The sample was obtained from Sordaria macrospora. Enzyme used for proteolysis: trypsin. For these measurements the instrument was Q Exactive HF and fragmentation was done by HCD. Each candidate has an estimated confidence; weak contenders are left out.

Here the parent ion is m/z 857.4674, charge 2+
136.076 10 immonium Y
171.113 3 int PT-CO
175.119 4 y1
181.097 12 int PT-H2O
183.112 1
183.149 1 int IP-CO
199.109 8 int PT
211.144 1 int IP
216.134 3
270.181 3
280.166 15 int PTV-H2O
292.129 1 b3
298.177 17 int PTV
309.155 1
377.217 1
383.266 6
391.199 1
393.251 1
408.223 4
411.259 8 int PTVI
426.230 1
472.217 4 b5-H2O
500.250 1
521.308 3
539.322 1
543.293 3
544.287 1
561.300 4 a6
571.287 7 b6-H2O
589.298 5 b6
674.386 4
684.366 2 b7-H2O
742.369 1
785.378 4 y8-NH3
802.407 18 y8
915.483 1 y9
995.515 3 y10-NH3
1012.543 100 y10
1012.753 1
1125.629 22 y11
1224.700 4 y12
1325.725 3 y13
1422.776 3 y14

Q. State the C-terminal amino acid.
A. Arginine (R)

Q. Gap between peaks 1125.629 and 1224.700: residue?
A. Observed difference: 99.071. Matching residue: valine (V). Residue mass: 99.068.

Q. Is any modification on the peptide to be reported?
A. No reportable modification.

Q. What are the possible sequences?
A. AGYPTVIPIPGATTAER
Reliability: 0.99

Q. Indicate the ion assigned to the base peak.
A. mz=1012.543; ion=y10; description=the last 10 residues (PIPGATTAER), charge 1+

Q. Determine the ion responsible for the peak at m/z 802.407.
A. The ion observed at m/z 802.407 is y8. It represents the last 8 residues (PGATTAER), charge 1+.

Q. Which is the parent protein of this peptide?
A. NADP-dependent oxidoreductase domain-containing protein (SMACR_00518, A0A8S9A5I5), residues 273 to 289; it is shared, with other genes numbering 1.